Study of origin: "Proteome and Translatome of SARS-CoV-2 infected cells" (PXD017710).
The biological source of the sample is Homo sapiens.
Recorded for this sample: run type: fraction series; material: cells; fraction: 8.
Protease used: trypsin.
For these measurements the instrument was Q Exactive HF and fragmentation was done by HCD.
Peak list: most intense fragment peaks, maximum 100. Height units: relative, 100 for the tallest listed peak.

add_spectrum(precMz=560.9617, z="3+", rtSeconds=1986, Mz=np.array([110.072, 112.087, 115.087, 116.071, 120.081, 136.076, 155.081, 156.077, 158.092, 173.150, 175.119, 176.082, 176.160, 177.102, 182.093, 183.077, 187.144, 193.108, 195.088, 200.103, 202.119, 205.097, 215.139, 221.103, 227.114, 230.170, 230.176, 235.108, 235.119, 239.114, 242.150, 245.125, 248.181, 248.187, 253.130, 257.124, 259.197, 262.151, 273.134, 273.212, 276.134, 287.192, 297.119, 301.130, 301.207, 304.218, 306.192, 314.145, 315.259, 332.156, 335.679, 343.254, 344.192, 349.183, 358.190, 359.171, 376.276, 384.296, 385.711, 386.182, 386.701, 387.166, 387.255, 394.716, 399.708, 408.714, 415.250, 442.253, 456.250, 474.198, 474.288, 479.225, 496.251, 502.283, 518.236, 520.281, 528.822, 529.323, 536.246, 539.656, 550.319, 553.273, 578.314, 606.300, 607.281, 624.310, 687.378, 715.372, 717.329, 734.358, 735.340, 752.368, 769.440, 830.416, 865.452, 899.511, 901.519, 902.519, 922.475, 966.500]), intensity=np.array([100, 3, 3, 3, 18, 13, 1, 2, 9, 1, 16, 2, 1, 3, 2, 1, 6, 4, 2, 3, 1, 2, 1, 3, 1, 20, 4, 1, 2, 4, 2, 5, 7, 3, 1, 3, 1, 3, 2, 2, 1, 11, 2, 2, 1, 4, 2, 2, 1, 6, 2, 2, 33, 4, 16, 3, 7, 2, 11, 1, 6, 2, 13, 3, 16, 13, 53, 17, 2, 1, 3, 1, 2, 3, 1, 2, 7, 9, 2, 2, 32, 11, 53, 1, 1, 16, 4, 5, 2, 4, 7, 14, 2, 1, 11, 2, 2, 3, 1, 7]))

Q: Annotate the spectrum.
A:
y1 175.119
y2 262.151
y3 349.183
y4 496.251
y5 553.273
y6 624.310
y7 752.368
y8 865.452
y9 966.500
b1 287.192
b2 415.250
b3 578.314
b4 715.372
b4 2+ 358.190
b5 2+ 408.714
y1-NH3 158.092
y2-NH3 245.125
y3-NH3 332.156
y4-NH3 479.225
y5-NH3 536.246
y6-H2O 606.300
y6-NH3 607.281
y7-H2O 734.358
y7-NH3 735.340
b5-H2O 2+ 399.708
b6-H2O 2+ 456.250
b7-H2O 2+ 520.281
a1 259.197
a2 387.255
a3 550.319
a4 687.378
internal-GF-CO 177.102
internal-TL-CO 187.144
internal-QA 200.103
internal-GF 205.097
internal-TL 215.139
internal-HT-H2O 221.103
internal-FS 235.108
internal-HT 239.114
internal-LQ 242.150
internal-QAG 257.124
internal-YH-CO 273.134
internal-AGF 276.134
internal-YH 301.130
immonium H 110.072
immonium R-NH3 112.087
immonium F 120.081
immonium Y 136.076
intact tag 230.170

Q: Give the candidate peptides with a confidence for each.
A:
* (tmt)-GQYHTLQAGFSSR | 0.99

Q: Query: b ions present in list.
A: b1, b2, b3, b4 and b5.

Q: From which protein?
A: Plakophilin-3 (PKP3, Q9Y446), residues 82 to 94.